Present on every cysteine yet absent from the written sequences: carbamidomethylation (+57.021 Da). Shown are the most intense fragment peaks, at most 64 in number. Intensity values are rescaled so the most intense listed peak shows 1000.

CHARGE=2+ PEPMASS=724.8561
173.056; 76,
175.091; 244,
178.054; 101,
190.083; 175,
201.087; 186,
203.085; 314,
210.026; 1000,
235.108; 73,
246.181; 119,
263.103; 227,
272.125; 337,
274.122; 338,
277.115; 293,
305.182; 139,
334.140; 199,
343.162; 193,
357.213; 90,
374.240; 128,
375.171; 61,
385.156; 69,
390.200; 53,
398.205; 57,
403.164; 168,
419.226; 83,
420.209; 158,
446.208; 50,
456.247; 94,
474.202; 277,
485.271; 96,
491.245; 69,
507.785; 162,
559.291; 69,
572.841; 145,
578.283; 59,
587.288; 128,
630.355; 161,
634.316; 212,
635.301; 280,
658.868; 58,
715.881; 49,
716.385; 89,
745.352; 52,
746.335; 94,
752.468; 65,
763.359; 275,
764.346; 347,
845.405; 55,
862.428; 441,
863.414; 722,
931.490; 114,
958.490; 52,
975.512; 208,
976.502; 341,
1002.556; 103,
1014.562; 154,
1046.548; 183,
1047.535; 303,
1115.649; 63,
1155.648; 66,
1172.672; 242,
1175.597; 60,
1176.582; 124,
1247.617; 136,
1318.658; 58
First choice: MAAEAIVEGSANGTK
Probability correct: 0.99
Other possibilities: none close
PTMs: none
Formula: C59H101N17O23S
Monoisotopic mass: 1447.6977 Da
Mass error: -0.0 ppm
Intensity explained: 37%
Cleavages seen: 9 of 14
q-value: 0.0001
Protein: Geranylgeranyl diphosphate reductase, chloroplastic (CHLRE_01g050950v5, A8HNE8)
Location: 377-391
Protein's organism: Chlamydomonas reinhardtii
Neutral mass: 1447.698 Da
Residues whose order the peaks leave open: M1-A2, G9-A11, G13-K15
Ion assignments:
173.056; 76 ?,
175.091; 244 a2,
178.054; 101 ?,
190.083; 175 ?,
201.087; 186 ?,
203.085; 314 b2,
210.026; 1000 ?,
235.108; 73 ?,
246.181; 119 ?,
263.103; 227 ?,
272.125; 337 internal AAE,
274.122; 338 b3,
277.115; 293 ?,
305.182; 139 y3,
334.140; 199 ?,
343.162; 193 internal AAEA,
357.213; 90 ?,
374.240; 128 ?,
375.171; 61 a4,
385.156; 69 b4-H2O,
390.200; 53 ?,
398.205; 57 ?,
403.164; 168 b4,
419.226; 83 y4,
420.209; 158 ?,
446.208; 50 a5,
456.247; 94 ?,
474.202; 277 b5,
485.271; 96 ?,
491.245; 69 ?,
507.785; 162 ?,
559.291; 69 a6,
572.841; 145 ?,
578.283; 59 ?,
587.288; 128 b6,
630.355; 161 ?,
634.316; 212 y7,
635.301; 280 ?,
658.868; 58 ?,
715.881; 49 ?,
716.385; 89 ?,
745.352; 52 y8-H2O,
746.335; 94 y8-NH3,
752.468; 65 ?,
763.359; 275 y8,
764.346; 347 ?,
845.405; 55 y9-NH3,
862.428; 441 y9,
863.414; 722 ?,
931.490; 114 ?,
958.490; 52 y10-NH3,
975.512; 208 y10,
976.502; 341 ?,
1002.556; 103 ?,
1014.562; 154 ?,
1046.548; 183 y11,
1047.535; 303 ?,
1115.649; 63 ?,
1155.648; 66 ?,
1172.672; 242 ?,
1175.597; 60 y12,
1176.582; 124 ?,
1247.617; 136 ?,
1318.658; 58 ?

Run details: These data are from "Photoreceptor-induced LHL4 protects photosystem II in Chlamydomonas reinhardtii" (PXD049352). The sample was taken from Chlamydomonas reinhardtii. Digested with trypsin. Acquisition was done on Orbitrap Exploris 480.